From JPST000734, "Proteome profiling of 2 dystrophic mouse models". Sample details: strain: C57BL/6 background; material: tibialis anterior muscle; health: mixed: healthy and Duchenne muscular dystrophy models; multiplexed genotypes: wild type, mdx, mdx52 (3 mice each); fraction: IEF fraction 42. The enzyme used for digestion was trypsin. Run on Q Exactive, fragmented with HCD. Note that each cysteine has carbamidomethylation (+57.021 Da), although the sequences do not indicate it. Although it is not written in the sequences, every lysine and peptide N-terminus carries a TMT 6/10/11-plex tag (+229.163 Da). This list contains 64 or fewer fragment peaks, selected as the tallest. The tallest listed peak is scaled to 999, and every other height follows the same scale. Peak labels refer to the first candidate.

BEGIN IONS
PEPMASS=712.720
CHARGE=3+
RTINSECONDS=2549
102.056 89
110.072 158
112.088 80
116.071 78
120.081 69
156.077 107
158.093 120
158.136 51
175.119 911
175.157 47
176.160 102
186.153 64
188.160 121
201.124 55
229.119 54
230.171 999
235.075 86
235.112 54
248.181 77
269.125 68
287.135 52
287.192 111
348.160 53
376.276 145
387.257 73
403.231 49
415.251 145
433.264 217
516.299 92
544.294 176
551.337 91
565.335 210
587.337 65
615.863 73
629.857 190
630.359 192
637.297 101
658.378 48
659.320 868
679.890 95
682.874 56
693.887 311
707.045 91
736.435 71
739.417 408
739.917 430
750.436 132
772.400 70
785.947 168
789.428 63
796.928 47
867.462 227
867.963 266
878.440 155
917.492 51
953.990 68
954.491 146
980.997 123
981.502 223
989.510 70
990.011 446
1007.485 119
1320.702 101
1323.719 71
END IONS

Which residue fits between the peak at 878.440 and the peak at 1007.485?
Measured gap 129.045 versus residue mass 129.043: a match to glutamate (E).

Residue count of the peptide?
It contains 14 residues.

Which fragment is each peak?
- y1, 175.119
- y3, 403.231
- y5, 637.297
- y7, 878.440
- y8, 1007.485
- y9(2+), 682.874
- y10(2+), 739.417
- y11(2+), 796.928
- b1, 287.192
- b2, 415.251
- b3, 544.294
- b4, 659.320
- b5, 772.400
- b6(2+), 565.335
- b7(2+), 629.857
- b8(2+), 693.887
- b10(2+), 785.947
- b11(2+), 867.462
- y1-17, 158.093
- y2-17, 287.135
- a2, 387.257
- a3, 516.299
- precursor-17(3+), 707.045
- int. DL-28, 201.124
- int. DL, 229.119
- int. AM[Dioxidation], 235.075
- int. LAM[Dioxidation], 348.160
- imm. E, 102.056
- imm. R-17, 112.088
- intact tag, 230.171
- b7(2+) iso1, 630.359
- y10(2+) iso1, 739.917
- b11(2+) iso1, 867.963

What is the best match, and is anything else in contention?
  GQEDLKEQLAM[Dioxidation]VER: 0.90

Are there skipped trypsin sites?
Missed sites: 1, after K6.